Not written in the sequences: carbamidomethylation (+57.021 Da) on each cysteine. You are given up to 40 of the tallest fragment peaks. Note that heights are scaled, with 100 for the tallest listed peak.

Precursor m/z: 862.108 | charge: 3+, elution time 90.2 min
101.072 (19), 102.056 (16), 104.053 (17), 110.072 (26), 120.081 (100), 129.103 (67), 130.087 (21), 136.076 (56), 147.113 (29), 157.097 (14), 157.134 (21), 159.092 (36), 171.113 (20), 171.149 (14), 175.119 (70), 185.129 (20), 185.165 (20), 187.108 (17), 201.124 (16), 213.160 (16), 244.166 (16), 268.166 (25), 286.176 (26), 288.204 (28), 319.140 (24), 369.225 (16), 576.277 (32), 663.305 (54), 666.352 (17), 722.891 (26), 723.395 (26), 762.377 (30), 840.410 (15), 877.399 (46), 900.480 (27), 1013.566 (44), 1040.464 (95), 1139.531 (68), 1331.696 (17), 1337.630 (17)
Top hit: KVASTENGIIFGNIVYDVSGAASDR as its M+1 isotope
Estimated probability: 90%
Also possible: none close
Mods: none; Formula: C112H179N31O39; Bond coverage: 10 of 24; Species: Homo sapiens; Precursor neutral mass: 2583.302 Da (M+1 peak); Order taken from the database: K1-I9, F11-N13, G20-D24
Annotation: y1 = 175.119; y6 = 576.277; y7 = 663.305; y8 = 762.377; y9 = 877.399; y10 = 1040.464; y11 = 1139.531; b9 = 900.480; b10 = 1013.566; b13 = 1331.696; b13++ = 666.352; b14++ = 722.891; int. VA = 171.113; int. IV-CO = 185.165; int. VS = 187.108; int. IV = 213.160; int. FGN = 319.140; E immonium = 102.056; F immonium = 120.081; Y immonium = 136.076; b14++ isotope = 723.395

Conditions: Species of origin: Homo sapiens. Conditions of this sample: material: kidney tissue; method: LC-MS/MS, Q Exactive HF. How were the ions fragmented? By HCD.